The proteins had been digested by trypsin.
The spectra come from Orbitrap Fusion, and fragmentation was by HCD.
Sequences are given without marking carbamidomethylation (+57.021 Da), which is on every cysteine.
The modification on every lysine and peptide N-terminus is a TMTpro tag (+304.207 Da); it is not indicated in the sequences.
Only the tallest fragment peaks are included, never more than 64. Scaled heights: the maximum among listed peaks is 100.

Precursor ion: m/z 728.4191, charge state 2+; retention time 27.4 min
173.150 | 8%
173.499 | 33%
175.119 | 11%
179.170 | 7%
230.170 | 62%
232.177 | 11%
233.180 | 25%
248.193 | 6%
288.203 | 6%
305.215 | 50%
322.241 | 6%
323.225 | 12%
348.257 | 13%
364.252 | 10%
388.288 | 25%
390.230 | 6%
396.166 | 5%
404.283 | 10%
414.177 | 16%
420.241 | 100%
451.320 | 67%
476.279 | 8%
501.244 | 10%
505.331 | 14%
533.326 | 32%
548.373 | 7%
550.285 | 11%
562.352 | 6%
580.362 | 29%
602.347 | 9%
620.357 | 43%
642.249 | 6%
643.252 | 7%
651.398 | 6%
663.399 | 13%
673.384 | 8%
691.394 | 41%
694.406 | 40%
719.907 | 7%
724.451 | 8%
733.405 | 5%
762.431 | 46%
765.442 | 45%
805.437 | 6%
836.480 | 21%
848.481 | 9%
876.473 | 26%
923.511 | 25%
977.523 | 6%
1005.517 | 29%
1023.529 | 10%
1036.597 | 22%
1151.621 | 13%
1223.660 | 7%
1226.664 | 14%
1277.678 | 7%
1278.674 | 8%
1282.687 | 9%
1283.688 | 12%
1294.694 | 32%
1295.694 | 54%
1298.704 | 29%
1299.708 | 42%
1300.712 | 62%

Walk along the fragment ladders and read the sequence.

With m/z 728.4191 and charge 2+, the precursor has a neutral mass of 1454.824 Da.

The y series is read from the C-terminus and starts from water plus a proton (19.018):
y1 451.320: +432.302 = K(+304.21)
y2 580.362: +129.042 = E
y3 694.406: +114.044 = N
y4 765.442: +71.036 = A
y5 836.480: +71.038 = A
y6 923.511: +87.031 = S
y7 1036.597: +113.086 = L/I
The whole peptide (MH+) lies 419.23 above the last y ion, matching D with the terminal +304.21

The b series goes from the N-terminus, and its starting value is a proton (1.007):
b1 420.241: +419.234 = D with the terminal +304.21
b2 533.326: +113.085 = L/I
b3 620.357: +87.031 = S
b4 691.394: +71.037 = A
b5 762.431: +71.037 = A
b6 876.473: +114.042 = N
b7 1005.517: +129.044 = E
Step from the final b ion to the whole peptide (MH+ - H2O): 432.30 = K(+304.21)

Peptide match DLSAANEK; calc. mass 1454.823 Da. These steps cannot tell L from I.

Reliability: 0.99
Assigned peaks: whole tag (305.215); b1 (420.241); y1 (451.320); a2 (505.331); b2 (533.326); y2-H2O (562.352); y2 (580.362); b3-H2O (602.347); b3 (620.357); a4 (663.399); b4-H2O (673.384); b4 (691.394); y3 (694.406); precursor-NH3 2+ (719.907); b5 (762.431); y4 (765.442); y5 (836.480); a6 (848.481); b6 (876.473); y6 (923.511); a7 (977.523); b7 (1005.517); y7 (1036.597)